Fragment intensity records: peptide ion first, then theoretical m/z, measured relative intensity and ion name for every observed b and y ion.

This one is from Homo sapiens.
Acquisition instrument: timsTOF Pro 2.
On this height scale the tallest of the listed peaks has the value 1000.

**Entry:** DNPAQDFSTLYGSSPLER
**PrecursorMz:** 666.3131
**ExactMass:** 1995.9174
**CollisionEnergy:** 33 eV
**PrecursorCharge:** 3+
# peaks
327.130(438) [b3]
398.167(278) [b4]
454.727(424) [y8++]
514.298(312) [y4]
526.226(289) [b5]
601.330(433) [y5]
641.253(292) [b6]
688.362(357) [y6]
745.384(1000) [y7]
788.321(205) [b7]
875.353(281) [b8]
884.431(604) [y16++]
908.447(309) [y8]
1021.531(421) [y9]
1089.485(146) [b10]

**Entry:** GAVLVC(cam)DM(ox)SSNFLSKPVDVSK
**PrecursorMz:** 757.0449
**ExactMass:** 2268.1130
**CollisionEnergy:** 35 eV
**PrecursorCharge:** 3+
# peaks
333.213(986) [y3]
341.218(1000) [b4]
440.287(757) [b5]
600.317(355) [b6]
644.361(654) [y6]
704.378(780) [y13++]
772.456(486) [y7]
777.895(991) [y14++]
835.409(500) [y15++]
859.488(107) [y8]
862.380(724) [b8]
911.447(252) [b17++]
915.424(925) [y16++]
964.958(580) [y17++]
972.572(290) [y9]
1021.500(738) [y18++]
1071.035(378) [y19++]
1119.641(687) [y10]

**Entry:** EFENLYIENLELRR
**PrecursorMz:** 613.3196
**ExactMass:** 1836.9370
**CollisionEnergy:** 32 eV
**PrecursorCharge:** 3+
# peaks
277.118(361) [b2]
406.161(223) [b3]
465.262(545) [y7++]
521.804(517) [y8++]
603.336(385) [y9++]
659.878(455) [y10++]
686.431(295) [y5]
716.899(878) [y11++]
781.420(1000) [y12++]
800.474(310) [y6]
854.954(326) [y13++]

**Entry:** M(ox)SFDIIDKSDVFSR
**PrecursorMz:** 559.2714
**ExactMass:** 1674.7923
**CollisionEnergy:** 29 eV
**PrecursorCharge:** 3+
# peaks
382.143(224) [b3]
409.219(510) [y3]
419.725(353) [y7++]
477.238(305) [y8++]
497.170(235) [b4]
508.288(344) [y4]
527.250(416) [b9++]
533.780(1000) [y9++]
584.763(303) [b10++]
590.322(366) [y10++]
610.254(246) [b5]
623.315(542) [y5]
647.836(501) [y11++]
710.347(420) [y6]
721.370(381) [y12++]
723.338(272) [b6]
764.886(649) [y13++]
838.442(124) [y7]
953.469(279) [y8]
1066.553(222) [y9]

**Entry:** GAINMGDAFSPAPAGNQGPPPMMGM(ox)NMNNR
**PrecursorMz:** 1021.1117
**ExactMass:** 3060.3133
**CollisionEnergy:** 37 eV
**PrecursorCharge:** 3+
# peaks
242.150(1000) [b3]
356.193(648) [b4]
703.296(891) [y12++]
877.387(582) [b9]
964.419(800) [b10]
965.413(715) [y18++]
1049.458(836) [y20++]
1132.509(594) [b12]
1202.027(830) [y23++]
1308.532(564) [y11]
1405.584(461) [y12]

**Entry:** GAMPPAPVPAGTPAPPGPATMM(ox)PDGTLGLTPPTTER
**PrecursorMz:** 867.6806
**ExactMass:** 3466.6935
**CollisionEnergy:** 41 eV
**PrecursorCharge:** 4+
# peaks
350.685(587) [y6++]
506.257(348) [y4]
525.249(449) [b6]
603.310(866) [y5]
622.302(600) [b7]
679.352(475) [y13++]
700.362(843) [y6]
721.370(646) [b8]
801.396(1000) [y15++]
801.410(364) [y7]
889.460(367) [b10]
914.494(475) [y8]
971.516(420) [y9]
1078.522(118) [y21++]
1084.600(344) [y10]
1127.048(344) [y22++]
1215.619(325) [b14]
1634.836(203) [b19]

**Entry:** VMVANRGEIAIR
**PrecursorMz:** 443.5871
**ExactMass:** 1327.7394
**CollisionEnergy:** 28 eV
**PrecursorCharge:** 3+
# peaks
464.770(224) [y8++]
472.324(175) [y4]
500.288(570) [y9++]
515.265(193) [b5]
549.823(1000) [y10++]
601.367(128) [y5]
615.343(280) [y11++]
658.388(351) [y6]
814.489(196) [y7]

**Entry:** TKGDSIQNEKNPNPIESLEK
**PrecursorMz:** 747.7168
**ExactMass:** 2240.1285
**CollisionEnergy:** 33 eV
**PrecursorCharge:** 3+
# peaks
402.198(643) [b4]
476.271(1000) [y4]
489.230(881) [b5]
602.314(550) [b6]
605.314(371) [y5]
608.302(834) [b11++]
762.376(623) [b14++]
815.451(682) [y7]
920.476(987) [y16++]
1006.500(503) [y18++]
1048.019(781) [b19++]
1215.596(550) [b11]